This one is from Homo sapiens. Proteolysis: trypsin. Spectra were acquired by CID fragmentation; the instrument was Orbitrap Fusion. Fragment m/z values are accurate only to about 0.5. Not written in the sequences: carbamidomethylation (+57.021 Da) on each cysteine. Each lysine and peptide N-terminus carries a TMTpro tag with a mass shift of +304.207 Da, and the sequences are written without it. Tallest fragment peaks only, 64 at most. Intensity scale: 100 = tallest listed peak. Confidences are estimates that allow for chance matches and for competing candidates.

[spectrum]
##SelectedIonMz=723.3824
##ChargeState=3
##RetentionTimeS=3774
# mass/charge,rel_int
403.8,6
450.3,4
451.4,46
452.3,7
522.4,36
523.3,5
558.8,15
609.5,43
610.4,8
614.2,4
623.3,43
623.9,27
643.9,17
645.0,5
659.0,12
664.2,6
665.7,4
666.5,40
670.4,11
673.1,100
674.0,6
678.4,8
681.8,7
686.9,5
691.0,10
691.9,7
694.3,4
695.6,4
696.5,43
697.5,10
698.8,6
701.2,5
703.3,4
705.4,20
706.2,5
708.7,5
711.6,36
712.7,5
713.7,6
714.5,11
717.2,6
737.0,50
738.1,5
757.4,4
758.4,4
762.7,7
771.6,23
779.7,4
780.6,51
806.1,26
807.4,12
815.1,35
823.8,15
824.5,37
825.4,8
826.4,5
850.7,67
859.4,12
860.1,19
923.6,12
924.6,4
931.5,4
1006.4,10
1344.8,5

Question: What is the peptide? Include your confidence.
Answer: HEVSSSGQEVQSSAK
Reliability: confident
Competing matches: none in contention

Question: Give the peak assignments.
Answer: 451.4 [y(1)] | 452.3 [y(1) iso1] | 522.4 [y(2)] | 523.3 [y(2) iso1] | 558.8 [b(8)^2+] | 609.5 [y(3)] | 610.4 [y(3) iso1] | 623.3 [b(9)^2+] | 670.4 [b(3)] | 673.1 [b(10)^2+] | 678.4 [y(4)-18] | 696.5 [y(4)] | 697.5 [y(4) iso1] | 737.0 [b(11)^2+] | 757.4 [b(4)] | 771.6 [b(12)-18^2+] | 780.6 [b(12)^2+] | 815.1 [b(13)-18^2+] | 823.8 [b(13)^2+] | 824.5 [y(5)] | 825.4 [y(5) iso1] | 850.7 [b(14)-18^2+] | 859.4 [b(14)^2+] | 923.6 [y(6)] | 924.6 [y(6) iso1] | 931.5 [b(6)] | 1344.8 [b(10)]

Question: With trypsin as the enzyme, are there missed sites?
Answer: None were missed.

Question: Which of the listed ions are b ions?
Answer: b3, b4, b6, b8, b9, b10, b11, b12, b13 and b14.

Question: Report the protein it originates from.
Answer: Keratin, type I cytoskeletal 9 (KRT9, P35527), residues 354 to 368.

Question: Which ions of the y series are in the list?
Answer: y1, y2, y3, y4, y5 and y6.